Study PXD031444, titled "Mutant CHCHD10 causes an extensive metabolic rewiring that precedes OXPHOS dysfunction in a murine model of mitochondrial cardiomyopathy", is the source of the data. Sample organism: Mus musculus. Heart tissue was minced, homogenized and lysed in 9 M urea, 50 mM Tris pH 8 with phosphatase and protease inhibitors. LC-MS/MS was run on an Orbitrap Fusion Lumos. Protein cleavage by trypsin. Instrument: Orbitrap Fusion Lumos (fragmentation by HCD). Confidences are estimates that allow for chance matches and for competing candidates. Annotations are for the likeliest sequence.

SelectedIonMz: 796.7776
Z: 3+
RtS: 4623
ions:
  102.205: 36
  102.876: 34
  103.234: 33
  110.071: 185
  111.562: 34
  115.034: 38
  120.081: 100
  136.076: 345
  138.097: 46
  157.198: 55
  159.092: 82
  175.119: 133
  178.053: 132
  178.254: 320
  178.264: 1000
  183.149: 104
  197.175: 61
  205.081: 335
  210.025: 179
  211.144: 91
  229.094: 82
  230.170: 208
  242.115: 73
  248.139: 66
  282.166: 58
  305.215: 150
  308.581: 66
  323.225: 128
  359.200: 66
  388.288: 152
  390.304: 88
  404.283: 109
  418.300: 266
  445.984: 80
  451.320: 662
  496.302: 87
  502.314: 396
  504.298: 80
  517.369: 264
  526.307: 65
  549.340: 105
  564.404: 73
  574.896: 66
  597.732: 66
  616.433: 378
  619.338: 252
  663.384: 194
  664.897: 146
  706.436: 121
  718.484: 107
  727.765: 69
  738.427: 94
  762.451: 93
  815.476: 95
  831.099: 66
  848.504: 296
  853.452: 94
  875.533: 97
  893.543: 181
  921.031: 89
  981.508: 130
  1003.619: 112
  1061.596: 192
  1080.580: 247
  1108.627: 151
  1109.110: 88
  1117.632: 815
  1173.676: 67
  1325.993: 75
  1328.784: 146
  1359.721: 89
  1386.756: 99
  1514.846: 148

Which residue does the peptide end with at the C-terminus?
R, arginine.

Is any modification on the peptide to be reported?
Yes. To be listed: a TMTpro tag on the N-terminus.

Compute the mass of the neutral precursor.
A neutral mass of 2387.311 Da follows from (m/z − 1.00728) × 3.

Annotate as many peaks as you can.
[(175.119, "y1+"), (496.302, "y4+"), (738.427, "y6+"), (853.452, "y7+"), (981.508, "y8+"), (1080.580, "y9+"), (404.283, "b1+"), (517.369, "b2+"), (616.433, "b3+"), (893.543, "b5+"), (1108.627, "b7+"), (875.533, "b5-H2O+"), (110.071, "imm H"), (136.076, "imm Y"), (305.215, "whole tag")]

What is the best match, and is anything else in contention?
  (+304.21)-VLVYNNTSIVQDEILAHR [0.99]
Probable second peptide in the scan: (+304.21)-IMNVIGEPIDERGPIK(+304.21) [z=3] - y1+ 451.320, b2+ 549.340, y2+ 564.404, b3+ 663.384, b4+ 762.451, y6+ 1003.619, b7+ 1061.596, y9+ 1328.784, b10+ 1386.756, y11+ 1514.846